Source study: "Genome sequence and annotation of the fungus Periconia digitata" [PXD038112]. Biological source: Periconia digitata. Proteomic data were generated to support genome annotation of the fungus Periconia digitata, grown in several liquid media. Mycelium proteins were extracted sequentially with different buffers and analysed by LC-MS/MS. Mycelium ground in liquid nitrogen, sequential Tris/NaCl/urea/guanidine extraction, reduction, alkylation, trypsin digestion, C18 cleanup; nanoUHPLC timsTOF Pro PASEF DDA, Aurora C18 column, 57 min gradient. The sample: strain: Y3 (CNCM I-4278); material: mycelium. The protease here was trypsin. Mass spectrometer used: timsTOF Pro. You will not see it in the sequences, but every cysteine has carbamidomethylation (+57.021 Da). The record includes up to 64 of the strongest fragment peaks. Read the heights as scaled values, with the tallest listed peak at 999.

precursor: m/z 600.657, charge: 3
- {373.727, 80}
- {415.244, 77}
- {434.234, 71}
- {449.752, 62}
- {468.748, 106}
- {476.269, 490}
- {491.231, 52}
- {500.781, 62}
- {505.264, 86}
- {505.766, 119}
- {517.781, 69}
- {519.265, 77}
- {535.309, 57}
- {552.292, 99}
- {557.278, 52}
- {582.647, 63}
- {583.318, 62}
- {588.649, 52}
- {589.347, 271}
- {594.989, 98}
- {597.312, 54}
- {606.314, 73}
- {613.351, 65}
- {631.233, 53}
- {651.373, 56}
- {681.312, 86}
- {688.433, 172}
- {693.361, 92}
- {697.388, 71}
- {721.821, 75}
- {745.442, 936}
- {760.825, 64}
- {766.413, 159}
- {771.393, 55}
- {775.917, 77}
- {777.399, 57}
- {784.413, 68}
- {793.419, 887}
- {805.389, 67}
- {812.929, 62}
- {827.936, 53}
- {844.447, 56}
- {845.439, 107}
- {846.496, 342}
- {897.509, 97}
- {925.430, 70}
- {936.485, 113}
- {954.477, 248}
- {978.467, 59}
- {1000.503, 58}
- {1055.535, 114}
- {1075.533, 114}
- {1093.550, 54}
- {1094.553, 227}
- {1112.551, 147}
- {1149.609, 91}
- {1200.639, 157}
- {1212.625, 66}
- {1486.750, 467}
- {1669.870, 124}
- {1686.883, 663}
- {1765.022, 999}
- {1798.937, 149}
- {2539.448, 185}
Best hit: LTVTHVDTSTGVLSEIK
Est. probability: 99%
Also possible: -
PTMs: none
Molecular formula: C78H134N20O28
Intensity explained: 62%
Cleavages seen: 12 of 16
From protein: alanine--glyoxylate transaminase (PDIGIT_LOCUS11434, A0A9W4UNW8)
Neutral mass: 1798.949 Da
Order not fixed by the main ion series: H5-V6, S14-K17
Marked peaks: 476.27 (y4), 589.35 (y5), 688.43 (y6), 745.44 (y7), 846.50 (y8), 517.78 (y10^2+), 1149.61 (y11), 693.36 (y13^2+), 1486.75 (y14), 793.42 (y15^2+), 1686.88 (y16), 651.37 (b6), 766.41 (b7), 434.23 (b8^2+), 954.48 (b9), 1055.54 (b10), 1112.55 (b11), 606.31 (b12^2+), 415.24 (y8-17^2+), 784.41 (y15-18^2+), 1669.87 (y16-17), 936.49 (b9-18), 468.75 (b9-18^2+), 519.27 (b10-18^2+), 1094.55 (b11-18), 597.31 (b12-18^2+), 594.99 (precursor-17^3+)